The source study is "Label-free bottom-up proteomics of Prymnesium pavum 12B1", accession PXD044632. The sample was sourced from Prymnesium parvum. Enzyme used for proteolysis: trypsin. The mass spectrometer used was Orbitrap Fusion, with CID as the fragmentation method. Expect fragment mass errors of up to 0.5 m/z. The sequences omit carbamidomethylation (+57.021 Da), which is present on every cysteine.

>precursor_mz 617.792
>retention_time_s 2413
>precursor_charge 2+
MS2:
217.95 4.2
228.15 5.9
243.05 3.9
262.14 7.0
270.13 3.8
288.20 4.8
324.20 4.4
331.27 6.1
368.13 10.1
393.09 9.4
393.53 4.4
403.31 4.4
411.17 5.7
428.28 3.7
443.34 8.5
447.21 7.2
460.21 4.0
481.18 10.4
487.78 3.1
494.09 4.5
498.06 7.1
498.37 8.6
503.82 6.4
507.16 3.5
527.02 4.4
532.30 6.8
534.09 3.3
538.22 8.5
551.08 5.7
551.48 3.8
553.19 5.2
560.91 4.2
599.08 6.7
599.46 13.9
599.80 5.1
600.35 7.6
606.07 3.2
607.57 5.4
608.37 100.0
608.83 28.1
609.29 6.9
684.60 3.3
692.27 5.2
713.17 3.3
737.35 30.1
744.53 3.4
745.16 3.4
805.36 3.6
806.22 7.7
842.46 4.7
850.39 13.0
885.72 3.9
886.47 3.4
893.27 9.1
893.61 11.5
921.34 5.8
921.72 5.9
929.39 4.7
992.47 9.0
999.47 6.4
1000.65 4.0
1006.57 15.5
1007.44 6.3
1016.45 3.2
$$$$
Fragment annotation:
- 393.09: y3 +SMR
- 494.09: y4 +T
- 737.35: y7 +GEG
- 850.39: y8 +L
- 921.34: y9 +A
- 992.47: y10 +A
- 243.05: b3 +NGA
- 498.37: b6 +AAL
- 842.46: b10
- 929.39: b11 +S
- 288.20: y2-H2O
- 368.13: b5-NH3
- 481.18: b6-NH3
- 538.22: b7-NH3
- 608.37: precursor-H2O^2
Proposed sequence: NGAAALGEGTSMR
Confidence in the match: 98%
Formula: C48H83N17O19S | Calculated mass: 1233.5772 Da | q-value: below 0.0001 | Source protein: Glycolipid transfer protein domain-containing protein (AB1Y20_014175, A0AB34IG31) | Taxon: Prymnesium parvum | Precursor neutral mass: 1233.569 Da